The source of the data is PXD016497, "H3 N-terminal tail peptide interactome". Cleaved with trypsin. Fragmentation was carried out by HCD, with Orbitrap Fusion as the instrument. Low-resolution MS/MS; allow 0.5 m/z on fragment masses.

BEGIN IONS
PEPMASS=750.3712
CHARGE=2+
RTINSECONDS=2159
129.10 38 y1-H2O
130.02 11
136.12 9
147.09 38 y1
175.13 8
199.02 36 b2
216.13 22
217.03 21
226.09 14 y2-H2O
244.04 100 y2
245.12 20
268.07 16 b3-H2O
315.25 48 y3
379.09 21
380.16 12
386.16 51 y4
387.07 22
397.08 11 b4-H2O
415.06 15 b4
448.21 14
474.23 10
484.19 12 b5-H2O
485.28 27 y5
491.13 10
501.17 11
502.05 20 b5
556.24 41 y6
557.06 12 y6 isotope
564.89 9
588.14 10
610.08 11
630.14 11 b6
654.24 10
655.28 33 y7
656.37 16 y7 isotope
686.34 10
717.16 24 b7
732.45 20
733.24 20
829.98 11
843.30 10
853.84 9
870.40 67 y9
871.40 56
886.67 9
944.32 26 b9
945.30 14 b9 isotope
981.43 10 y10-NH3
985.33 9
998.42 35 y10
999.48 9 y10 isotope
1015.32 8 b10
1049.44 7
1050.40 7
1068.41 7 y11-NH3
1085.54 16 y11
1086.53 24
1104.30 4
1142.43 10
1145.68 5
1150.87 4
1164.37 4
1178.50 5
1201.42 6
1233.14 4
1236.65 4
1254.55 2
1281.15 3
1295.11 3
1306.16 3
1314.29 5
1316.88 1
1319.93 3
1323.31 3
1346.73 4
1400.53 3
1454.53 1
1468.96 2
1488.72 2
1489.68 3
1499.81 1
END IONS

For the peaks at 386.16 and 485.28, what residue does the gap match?
Between the peaks lies a gap of 99.12, matching valine (V), for which the residue mass is 99.07.

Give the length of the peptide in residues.
The peptide is 15 residues long.

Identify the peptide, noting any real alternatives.
(-17.03)-QSSESQSQVAVAAPK (firm, 99%)

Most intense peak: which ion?
Peak m/z 244.04 -> y2: the last 2 residues (PK), charge 1+.

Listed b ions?
b2, b4, b5, b6, b7, b9 and b10.